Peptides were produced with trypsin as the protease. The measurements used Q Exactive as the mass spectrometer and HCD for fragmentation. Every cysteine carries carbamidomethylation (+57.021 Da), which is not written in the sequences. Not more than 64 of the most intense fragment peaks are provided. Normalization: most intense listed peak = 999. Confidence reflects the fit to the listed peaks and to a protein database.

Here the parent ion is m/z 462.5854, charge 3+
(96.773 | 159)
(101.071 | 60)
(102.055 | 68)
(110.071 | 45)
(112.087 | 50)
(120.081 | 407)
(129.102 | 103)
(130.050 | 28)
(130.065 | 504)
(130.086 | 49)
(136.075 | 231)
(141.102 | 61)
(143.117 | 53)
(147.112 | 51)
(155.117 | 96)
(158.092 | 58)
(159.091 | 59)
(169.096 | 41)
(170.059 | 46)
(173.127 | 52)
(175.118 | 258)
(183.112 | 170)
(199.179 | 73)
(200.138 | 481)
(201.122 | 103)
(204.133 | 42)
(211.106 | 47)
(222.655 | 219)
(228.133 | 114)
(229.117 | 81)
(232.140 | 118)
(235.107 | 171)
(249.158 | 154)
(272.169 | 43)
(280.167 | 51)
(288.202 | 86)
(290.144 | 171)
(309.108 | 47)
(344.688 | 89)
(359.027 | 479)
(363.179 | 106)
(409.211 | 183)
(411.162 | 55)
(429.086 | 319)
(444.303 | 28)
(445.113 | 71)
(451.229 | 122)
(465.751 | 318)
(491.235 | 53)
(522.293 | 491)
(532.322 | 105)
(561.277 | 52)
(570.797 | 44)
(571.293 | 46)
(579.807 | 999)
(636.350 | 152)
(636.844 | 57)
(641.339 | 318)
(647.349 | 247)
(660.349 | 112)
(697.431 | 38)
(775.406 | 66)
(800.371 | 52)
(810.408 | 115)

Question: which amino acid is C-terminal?
Arginine, written R.

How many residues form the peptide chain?
It has 11 residues.

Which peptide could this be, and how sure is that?
NLDLLEEDLRR
Estimated confidence: 99%

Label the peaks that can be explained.
579.807 → y9²⁺
522.293 → y8²⁺
200.138 → a2
465.751 → y7²⁺
175.118 → y1
222.655 → y3²⁺
409.211 → y6²⁺
636.350 → y10²⁺
228.133 → b2
344.688 → y5²⁺
102.055 → imm(E)
158.092 → y1-NH3
280.167 → y4²⁺
112.087 → imm(R-NH3)
211.106 → b2-NH3
571.293 → y9-NH3²⁺
570.797 → y9-H2O²⁺
444.303 → y3